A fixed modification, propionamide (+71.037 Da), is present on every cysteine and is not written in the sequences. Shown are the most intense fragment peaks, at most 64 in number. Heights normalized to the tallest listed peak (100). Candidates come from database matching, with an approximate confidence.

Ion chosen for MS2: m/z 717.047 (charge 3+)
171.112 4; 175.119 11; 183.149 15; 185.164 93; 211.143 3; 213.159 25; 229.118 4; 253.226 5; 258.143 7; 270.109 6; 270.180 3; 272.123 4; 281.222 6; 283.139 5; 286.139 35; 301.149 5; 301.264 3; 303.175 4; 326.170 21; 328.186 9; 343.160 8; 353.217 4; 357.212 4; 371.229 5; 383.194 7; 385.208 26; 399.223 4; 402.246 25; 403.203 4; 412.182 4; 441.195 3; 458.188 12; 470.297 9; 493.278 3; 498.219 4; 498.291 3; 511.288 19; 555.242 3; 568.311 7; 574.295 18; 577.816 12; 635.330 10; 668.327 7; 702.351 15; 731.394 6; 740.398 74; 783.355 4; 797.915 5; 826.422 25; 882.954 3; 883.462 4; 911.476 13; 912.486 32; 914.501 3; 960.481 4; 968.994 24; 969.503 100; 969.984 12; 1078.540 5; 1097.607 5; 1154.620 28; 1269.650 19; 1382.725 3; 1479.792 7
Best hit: VIDGLGDPIDGKGPIQGDVQR, 99%
Matched intensity: 89%
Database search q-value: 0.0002
Protein: ATP synthase subunit alpha (PANT1444_LOCUS12578, A0A7S0HS29)
Location: 158-178
Ions assigned: y9 969.503, a2 185.164, y14++ 740.398, int IDG 286.139, y8 912.486, y11 1154.620, b4 385.208, b2 213.159, y16++ 826.422, y3 402.246, y19++ 968.994, int DPI 326.170, int PIDGK 511.288, y12 1269.650, y5 574.295, y6 702.351, int PI-CO 183.149, y18++ 911.476, y11++ 577.816, y1 175.119, y12++ 635.330, a5 470.297, b3 328.186, int DVQ 343.160, y14 1479.792, int LGDP 383.194, int PIDGKG 568.311, int GDP 270.109, y14-H2O++ 731.394, int DGK 301.149, y10 1097.607, y15++ 797.915, int IDGL 399.223, int GL 171.112, int GDV 272.123, y19-NH3++ 960.481, int ID 229.118, y17++ M+1 883.462, y2 303.175, a4 357.212, b5 498.291, int PI 211.143, y17++ 882.954, int DPID 441.195, y13 1382.725

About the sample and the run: The study isolates and characterises a virophage (PgVV-14T) that co-infects the alga Phaeocystis globosa together with the giant virus PgV-14T. Proteomics was done on purified viral particles, a virophage-only lysate, and infected versus control cells at early, middle and late infection (4, 6 and 8 h). The sample: method: Q Exactive HF. Protease for the digest: trypsin. The spectra were recorded with HCD fragmentation.